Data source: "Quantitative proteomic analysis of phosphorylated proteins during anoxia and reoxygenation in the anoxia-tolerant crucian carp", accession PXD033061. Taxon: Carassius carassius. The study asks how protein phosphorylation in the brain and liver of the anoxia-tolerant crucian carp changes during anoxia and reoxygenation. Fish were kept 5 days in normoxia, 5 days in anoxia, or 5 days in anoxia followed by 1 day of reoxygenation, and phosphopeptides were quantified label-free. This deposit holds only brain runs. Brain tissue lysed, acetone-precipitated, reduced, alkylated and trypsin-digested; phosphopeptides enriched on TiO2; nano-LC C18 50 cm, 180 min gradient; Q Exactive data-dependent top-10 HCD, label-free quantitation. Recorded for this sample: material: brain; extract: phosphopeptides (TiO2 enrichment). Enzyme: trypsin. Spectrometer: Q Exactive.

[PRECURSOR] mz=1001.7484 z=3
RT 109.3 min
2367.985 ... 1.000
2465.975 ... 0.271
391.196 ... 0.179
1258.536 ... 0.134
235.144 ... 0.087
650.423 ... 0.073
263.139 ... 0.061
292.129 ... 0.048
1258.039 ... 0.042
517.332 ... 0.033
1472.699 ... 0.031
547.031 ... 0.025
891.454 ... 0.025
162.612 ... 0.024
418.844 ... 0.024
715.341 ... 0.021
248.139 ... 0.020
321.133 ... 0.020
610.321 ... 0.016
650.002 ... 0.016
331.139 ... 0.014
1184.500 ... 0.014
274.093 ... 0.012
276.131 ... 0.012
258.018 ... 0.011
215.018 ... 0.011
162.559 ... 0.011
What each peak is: 517.332 [y4], 891.454 [y7], 2465.975 [y19], 263.139 [b2], 391.196 [b3], 2367.985 [y19-98], 1184.500 [y19-98^2+], 1258.039 [y20-98^2+], 235.144 [a2], 248.139 [QF-28 internal], 276.131 [QF internal], 292.129 [YQ internal]
Matches:
  VYQFPEC[Carbamidomethyl]DS[Phospho]DEEEEFKQMDKELK, probability 0.60
Precursor neutral mass: 3002.223 Da